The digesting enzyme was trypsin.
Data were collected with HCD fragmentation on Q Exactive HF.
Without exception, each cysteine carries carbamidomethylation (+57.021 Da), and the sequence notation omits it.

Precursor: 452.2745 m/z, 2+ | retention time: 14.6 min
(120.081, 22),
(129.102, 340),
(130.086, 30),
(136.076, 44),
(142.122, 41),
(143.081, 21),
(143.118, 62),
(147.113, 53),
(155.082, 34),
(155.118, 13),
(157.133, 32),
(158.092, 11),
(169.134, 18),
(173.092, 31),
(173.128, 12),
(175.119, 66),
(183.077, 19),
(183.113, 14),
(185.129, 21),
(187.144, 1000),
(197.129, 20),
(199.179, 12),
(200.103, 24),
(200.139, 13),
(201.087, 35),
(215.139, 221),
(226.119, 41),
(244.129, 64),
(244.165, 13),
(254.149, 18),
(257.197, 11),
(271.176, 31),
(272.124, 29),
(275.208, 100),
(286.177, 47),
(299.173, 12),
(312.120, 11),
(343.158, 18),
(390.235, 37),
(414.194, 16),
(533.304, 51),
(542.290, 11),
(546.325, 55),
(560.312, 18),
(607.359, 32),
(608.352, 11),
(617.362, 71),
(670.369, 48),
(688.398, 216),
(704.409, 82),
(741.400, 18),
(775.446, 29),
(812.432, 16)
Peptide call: KAPGVIYR
Probability: 90%
Alternatives: nothing close
Molecular formula: C42H70N12O10
Calculated mass: 902.5338 Da
Matched intensity: 10%
Bonds covered: 4 of 7
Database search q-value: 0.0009
Measured neutral mass: 902.534 Da
Order not shown by the fragments: G4-Y7
Explained peaks:
(120.081, 22) "?",
(129.102, 340) "?",
(130.086, 30) "?",
(136.076, 44) "Imm-Y",
(142.122, 41) "?",
(143.081, 21) "?",
(143.118, 62) "?",
(147.113, 53) "?",
(155.082, 34) "?",
(155.118, 13) "?",
(157.133, 32) "?",
(158.092, 11) "y(1)-NH3",
(169.134, 18) "?",
(173.092, 31) "?",
(173.128, 12) "?",
(175.119, 66) "y(1)",
(183.077, 19) "?",
(183.113, 14) "b(2)-NH3",
(185.129, 21) "?",
(187.144, 1000) "?",
(197.129, 20) "?",
(199.179, 12) "?",
(200.103, 24) "?",
(200.139, 13) "b(2)",
(201.087, 35) "?",
(215.139, 221) "?",
(226.119, 41) "?",
(244.129, 64) "?",
(244.165, 13) "?",
(254.149, 18) "?",
(257.197, 11) "?",
(271.176, 31) "?",
(272.124, 29) "?",
(275.208, 100) "?",
(286.177, 47) "?",
(299.173, 12) "?",
(312.120, 11) "?",
(343.158, 18) "?",
(390.235, 37) "?",
(414.194, 16) "?",
(533.304, 51) "y(4)-NH3",
(542.290, 11) "?",
(546.325, 55) "?",
(560.312, 18) "?",
(607.359, 32) "y(5)",
(608.352, 11) "?",
(617.362, 71) "?",
(670.369, 48) "?",
(688.398, 216) "?",
(704.409, 82) "y(6)",
(741.400, 18) "?",
(775.446, 29) "y(7)",
(812.432, 16) "?"